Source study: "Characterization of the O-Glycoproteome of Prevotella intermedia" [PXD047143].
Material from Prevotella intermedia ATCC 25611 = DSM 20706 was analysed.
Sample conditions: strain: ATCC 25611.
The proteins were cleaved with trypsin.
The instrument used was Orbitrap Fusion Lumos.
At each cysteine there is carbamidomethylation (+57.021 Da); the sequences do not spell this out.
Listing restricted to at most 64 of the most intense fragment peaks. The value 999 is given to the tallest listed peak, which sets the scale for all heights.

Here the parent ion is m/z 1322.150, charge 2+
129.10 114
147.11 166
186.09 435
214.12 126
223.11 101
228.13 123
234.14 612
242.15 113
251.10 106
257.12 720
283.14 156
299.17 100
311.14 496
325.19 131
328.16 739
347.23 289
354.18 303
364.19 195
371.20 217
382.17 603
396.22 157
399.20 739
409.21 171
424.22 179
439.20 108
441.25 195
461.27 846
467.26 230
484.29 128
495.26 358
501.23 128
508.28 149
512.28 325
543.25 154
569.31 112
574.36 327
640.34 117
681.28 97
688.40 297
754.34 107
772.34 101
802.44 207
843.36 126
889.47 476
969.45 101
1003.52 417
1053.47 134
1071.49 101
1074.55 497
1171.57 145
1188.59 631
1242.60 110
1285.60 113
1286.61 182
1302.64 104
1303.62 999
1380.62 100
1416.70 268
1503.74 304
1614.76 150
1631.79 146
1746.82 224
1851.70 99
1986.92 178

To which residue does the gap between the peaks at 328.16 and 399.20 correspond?
Observed difference: 71.04. Matching residue: alanine (A). Residue mass: 71.04.

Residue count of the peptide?
Length: 26 residues.

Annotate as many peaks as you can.
129.10 is y1-H2O | 147.11 is y1 | 186.09 is b2 | 214.12 is AAA internal | 228.13 is NI internal | 234.14 is y2 | 242.15 is LQ internal | 257.12 is b3 | 299.17 is LQG internal | 311.14 is b4-NH3 | 328.16 is b4 | 347.23 is y3 | 371.20 is a5 | 382.17 is b5-NH3 | 399.20 is b5 | 461.27 is y4 | 484.29 is a6 | 495.26 is b6-NH3 | 512.28 is b6 | 574.36 is y5 | 640.34 is b7 | 688.40 is y6 | 802.44 is y7 | 889.47 is y8 | 1003.52 is y9 | 1074.55 is y10 | 1171.57 is y11-NH3 | 1188.59 is y11 | 1303.62 is y12 | 1416.70 is y13 | 1503.74 is y14 | 1614.76 is y15-NH3 | 1631.79 is y15 | 1746.82 is y16 | 1986.92 is y19-NH3

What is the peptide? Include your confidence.
ANAAALQGSLDQSLN[Deamidated]NANSNNINISK 0.95

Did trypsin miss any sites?
Zero missed sites.

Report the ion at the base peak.
The signal at m/z 1303.62 corresponds to y12, namely the last 12 residues (NNANSNNINISK), charge 1+.

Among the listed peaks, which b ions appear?
b2, b3, b4, b5, b6 and b7.

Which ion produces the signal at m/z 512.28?
m/z 512.28 is due to b6, that is, the first 6 residues (ANAAAL), charge 1+.